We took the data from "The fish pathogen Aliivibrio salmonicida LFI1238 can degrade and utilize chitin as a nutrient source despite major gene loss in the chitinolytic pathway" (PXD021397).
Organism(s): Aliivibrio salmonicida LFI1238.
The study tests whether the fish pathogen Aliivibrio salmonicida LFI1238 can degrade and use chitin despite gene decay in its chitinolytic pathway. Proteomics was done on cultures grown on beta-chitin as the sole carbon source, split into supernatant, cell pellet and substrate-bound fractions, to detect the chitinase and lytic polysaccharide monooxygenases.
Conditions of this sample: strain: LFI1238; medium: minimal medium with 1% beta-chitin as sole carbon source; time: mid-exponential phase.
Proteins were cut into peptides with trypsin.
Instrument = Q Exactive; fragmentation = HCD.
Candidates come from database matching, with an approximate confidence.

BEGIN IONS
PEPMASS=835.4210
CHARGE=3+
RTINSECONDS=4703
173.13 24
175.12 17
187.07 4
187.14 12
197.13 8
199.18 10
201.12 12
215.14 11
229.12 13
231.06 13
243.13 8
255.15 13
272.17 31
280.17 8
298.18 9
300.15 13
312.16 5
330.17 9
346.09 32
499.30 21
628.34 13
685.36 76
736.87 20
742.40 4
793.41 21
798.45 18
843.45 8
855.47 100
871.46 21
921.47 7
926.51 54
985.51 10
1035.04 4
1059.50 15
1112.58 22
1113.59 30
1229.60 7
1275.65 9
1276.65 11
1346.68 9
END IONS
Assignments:
ion	m/z
y1	175.12
internal DA	187.07
a2	187.14
b2-18	197.13
internal DL-28	201.12
b2	215.14
internal DL	229.12
internal LE	243.13
y2-17	255.15
y2	272.17
internal LDA	300.15
b3-18	312.16
b3	330.17
y4	499.30
y5	628.34
y6	685.36
b7	742.40
y7	798.45
y8	855.47
y9	926.51
b10	1059.50
y10	1112.58
y10 13C	1113.59
b12	1229.60
y11	1275.65
y11 13C	1276.65
y12	1346.68
Candidate sequences: {"LTDLDALEGMVAYWAGLGENLPR": 0.99}
Modifications: none
Chemical formula: C112H174N28O35S
Precursor error: -0.2 ppm
Bond coverage: 15 of 22
Protein match: Argininosuccinate lyase (argHA, B6EM31)
Residues the ladder does not order: L1-T2, L4-L7, E8-M10, N20-L21